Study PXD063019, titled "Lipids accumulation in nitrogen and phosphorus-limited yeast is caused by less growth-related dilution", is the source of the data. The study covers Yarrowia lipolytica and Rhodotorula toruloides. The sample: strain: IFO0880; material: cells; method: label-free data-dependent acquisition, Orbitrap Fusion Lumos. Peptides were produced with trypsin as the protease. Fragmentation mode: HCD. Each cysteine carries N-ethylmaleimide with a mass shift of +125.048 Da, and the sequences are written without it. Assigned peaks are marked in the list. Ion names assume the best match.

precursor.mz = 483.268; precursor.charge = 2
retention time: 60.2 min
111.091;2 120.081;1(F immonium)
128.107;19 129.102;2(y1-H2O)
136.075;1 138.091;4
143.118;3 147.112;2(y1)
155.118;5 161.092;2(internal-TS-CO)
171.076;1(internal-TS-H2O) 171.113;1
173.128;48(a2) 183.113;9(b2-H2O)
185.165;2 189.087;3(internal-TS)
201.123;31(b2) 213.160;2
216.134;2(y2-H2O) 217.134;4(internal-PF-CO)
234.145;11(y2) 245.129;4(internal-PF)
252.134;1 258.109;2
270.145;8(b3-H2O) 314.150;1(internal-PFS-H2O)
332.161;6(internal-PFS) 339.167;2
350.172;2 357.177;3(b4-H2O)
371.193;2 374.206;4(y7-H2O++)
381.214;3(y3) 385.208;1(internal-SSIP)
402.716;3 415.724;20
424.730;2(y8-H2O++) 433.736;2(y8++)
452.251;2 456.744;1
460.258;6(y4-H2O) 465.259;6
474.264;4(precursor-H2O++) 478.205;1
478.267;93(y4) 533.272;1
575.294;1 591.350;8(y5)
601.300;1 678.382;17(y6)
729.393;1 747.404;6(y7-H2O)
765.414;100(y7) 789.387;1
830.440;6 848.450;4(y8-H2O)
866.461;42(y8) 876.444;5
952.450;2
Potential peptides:
  VTSSIPFSK - 99%
Molecular formula: C44H72N10O14; Theoretical neutral mass: 964.5229 Da; Share of listed intensity explained: 81%; Backbone bonds with an ion: 8 of 8; Neutral mass: 964.521 Da; Peptide ends: one end was not made by the enzyme; Order not shown by the fragments: none